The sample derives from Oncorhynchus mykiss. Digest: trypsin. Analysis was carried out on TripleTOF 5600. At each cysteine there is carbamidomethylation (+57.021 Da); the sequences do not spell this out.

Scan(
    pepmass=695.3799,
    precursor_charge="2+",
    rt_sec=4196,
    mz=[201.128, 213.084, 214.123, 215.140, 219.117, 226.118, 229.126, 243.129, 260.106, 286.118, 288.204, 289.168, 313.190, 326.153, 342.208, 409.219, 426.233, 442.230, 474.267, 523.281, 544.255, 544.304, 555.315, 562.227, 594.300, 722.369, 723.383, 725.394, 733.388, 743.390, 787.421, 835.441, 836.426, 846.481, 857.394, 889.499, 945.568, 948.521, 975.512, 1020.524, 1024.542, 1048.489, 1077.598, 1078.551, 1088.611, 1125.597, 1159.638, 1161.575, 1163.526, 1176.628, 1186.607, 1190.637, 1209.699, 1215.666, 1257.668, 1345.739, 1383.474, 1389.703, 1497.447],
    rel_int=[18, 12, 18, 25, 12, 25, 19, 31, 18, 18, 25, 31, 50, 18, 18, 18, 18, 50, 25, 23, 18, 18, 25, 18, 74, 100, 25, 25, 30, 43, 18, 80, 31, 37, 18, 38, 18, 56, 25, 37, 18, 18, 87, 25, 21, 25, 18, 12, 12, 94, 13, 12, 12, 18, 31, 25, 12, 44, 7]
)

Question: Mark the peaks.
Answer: y2 +NR = 289.168, y5 +AAY = 594.300, y6 +Q = 722.369, y7 +I = 835.441, y8 +L = 948.521, y10 +VE = 1176.628, b2 +NV = 214.123, b3 +V = 313.190, b4 +E = 442.230, b5 +L = 555.315

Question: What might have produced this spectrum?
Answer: NVVELIQAAYNR [very high]

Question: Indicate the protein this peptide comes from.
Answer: Integrin beta (cd18, A0A8C7SA92), residues 407 to 418; number of other genes with the same peptide: 1.

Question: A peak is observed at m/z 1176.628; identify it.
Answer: The peak at m/z 1176.628 is y10: the last 10 residues (VELIQAAYNR), charge 1+.

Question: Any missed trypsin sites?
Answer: No missed cleavages.